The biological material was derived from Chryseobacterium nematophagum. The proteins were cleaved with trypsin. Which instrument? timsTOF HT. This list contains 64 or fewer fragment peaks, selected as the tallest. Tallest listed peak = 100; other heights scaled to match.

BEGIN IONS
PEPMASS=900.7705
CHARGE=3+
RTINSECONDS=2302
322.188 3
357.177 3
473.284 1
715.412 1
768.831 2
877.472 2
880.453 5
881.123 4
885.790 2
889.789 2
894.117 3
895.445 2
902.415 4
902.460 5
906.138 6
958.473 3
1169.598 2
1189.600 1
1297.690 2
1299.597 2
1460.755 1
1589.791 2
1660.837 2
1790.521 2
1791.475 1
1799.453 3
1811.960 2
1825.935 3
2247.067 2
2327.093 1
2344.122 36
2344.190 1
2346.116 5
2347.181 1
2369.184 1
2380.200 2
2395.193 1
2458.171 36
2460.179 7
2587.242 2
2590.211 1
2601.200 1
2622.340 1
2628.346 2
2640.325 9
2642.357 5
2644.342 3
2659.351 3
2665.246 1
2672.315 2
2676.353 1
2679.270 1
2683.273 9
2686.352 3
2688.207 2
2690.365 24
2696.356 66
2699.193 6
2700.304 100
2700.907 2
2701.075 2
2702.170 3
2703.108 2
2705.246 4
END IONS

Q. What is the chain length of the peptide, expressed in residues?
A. Its length is 22 residues.

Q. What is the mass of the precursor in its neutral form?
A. 2699.290 Da. Working: subtract the proton mass 1.00728 from the m/z, then multiply by 3.

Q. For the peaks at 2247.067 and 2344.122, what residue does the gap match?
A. The spacing of 97.055 matches proline (P), whose residue mass is 97.053.

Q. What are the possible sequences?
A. LENPSNQQEAEYKQYYELGLQR, probability 99%

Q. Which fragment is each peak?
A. 357.177 is b3, 473.284 is y4, 715.412 is y6, 895.445 is y14^2, 1169.598 is y9, 1297.690 is y10, 1460.755 is y11, 1589.791 is y12, 1660.837 is y13, 2247.067 is y18, 2327.093 is y19-NH3, 2344.122 is y19, 2458.171 is y20, 2700.304 is prec